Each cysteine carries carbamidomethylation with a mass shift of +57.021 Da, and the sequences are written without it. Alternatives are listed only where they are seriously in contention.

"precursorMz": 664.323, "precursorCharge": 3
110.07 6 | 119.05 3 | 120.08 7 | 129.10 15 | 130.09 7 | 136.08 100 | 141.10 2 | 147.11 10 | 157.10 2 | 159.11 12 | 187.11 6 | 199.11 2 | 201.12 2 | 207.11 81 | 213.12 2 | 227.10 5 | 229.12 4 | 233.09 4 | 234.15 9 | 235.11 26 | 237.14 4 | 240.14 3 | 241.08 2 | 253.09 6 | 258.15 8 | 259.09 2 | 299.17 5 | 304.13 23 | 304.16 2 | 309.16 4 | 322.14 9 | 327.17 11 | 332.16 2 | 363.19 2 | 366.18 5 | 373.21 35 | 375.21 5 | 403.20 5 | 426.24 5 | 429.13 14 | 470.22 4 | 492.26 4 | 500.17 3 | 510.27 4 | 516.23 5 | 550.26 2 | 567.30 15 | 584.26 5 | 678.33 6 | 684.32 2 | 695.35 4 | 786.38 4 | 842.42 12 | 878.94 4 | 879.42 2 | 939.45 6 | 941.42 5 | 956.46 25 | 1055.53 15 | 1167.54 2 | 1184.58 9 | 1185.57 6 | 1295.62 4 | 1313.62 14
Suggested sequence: AYSVTGVEEVNFQGHPEK (prob. 99%)
PTMs: none; Calculated monoisotopic mass: 1989.9432 Da; Cleavages seen: 12 of 17; From protein: Calpain-8 (CAPN8, A6NHC0); Residues: 263-280; Residues the ladder does not order: A1-Y2, V4-V7, P16-E17
Fragment ions: 110.07 is immonium H; 120.08 is immonium F; 129.10 is y1-H2O; 130.09 is y1-NH3; 136.08 is immonium Y; 147.11 is y1; 157.10 is int GV; 187.11 is y3 2+; 199.11 is int PE-CO; 201.12 is int VT; 207.11 is a2; 227.10 is int PE; 229.12 is int VE; 235.11 is b2; 241.08 is int EE-H2O; 258.15 is y2-H2O; 259.09 is int EE; 304.13 is b3-H2O; 322.14 is b3; 373.21 is y3; 403.20 is b4-H2O; 470.22 is y8-NH3 2+; 492.26 is y4-H2O; 510.27 is y4; 550.26 is y5-NH3; 567.30 is y5; 678.33 is y6-NH3; 695.35 is y6; 842.42 is y7; 878.94 is y16 2+; 939.45 is y8-NH3; 956.46 is y8; 1055.53 is y9; 1167.54 is y10-NH3; 1184.58 is y10; 1295.62 is y11-H2O; 1313.62 is y11

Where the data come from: Taxonomy: Homo sapiens. Note that fragmentation was by HCD.